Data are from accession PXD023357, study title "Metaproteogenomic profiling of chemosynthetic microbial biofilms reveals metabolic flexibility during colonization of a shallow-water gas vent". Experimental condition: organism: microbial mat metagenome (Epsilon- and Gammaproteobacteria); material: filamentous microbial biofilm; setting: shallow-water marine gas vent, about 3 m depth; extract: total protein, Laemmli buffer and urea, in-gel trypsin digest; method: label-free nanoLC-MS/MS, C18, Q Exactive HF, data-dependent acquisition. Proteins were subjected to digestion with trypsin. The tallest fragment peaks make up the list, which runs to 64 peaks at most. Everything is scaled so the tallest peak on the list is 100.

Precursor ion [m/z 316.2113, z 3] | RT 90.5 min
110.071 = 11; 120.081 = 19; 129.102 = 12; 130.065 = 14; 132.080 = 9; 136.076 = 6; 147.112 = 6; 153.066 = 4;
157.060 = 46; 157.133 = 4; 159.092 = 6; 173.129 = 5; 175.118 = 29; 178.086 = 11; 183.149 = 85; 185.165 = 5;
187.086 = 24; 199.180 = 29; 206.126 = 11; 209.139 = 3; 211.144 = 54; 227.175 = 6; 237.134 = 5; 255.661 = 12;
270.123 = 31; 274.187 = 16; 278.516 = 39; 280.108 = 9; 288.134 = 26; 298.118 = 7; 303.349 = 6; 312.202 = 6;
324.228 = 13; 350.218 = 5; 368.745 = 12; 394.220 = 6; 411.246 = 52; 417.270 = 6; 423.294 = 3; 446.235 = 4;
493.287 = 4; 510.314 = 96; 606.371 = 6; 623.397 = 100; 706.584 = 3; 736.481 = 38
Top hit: LPLIVHVR (99%)
Mass error: -0.3 ppm; Intensity explained: 71%; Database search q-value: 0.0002; Observed mass: 945.612 Da; Order not fixed by the main ion series: none
Peak annotations:
110.071 = 11 Imm-H; 120.081 = 19 none; 129.102 = 12 none; 130.065 = 14 none; 132.080 = 9 none; 136.076 = 6 none; 147.112 = 6 none; 153.066 = 4 none;
157.060 = 46 none; 157.133 = 4 none; 159.092 = 6 none; 173.129 = 5 none; 175.118 = 29 y1; 178.086 = 11 none; 183.149 = 85 a2; 185.165 = 5 none;
187.086 = 24 none; 199.180 = 29 internal LI-28; 206.126 = 11 y3^2; 209.139 = 3 internal VH-28; 211.144 = 54 b2; 227.175 = 6 internal LI; 237.134 = 5 internal VH; 255.661 = 12 y4^2;
270.123 = 31 none; 274.187 = 16 y2; 278.516 = 39 y7^3; 280.108 = 9 none; 288.134 = 26 none; 298.118 = 7 none; 303.349 = 6 none; 312.202 = 6 y5^2;
324.228 = 13 b3; 350.218 = 5 internal IVH; 368.745 = 12 y6^2; 394.220 = 6 y3-17; 411.246 = 52 y3; 417.270 = 6 y7^2; 423.294 = 3 internal PLIV; 446.235 = 4 none;
493.287 = 4 y4-17; 510.314 = 96 y4; 606.371 = 6 y5-17; 623.397 = 100 y5; 706.584 = 3 none; 736.481 = 38 y6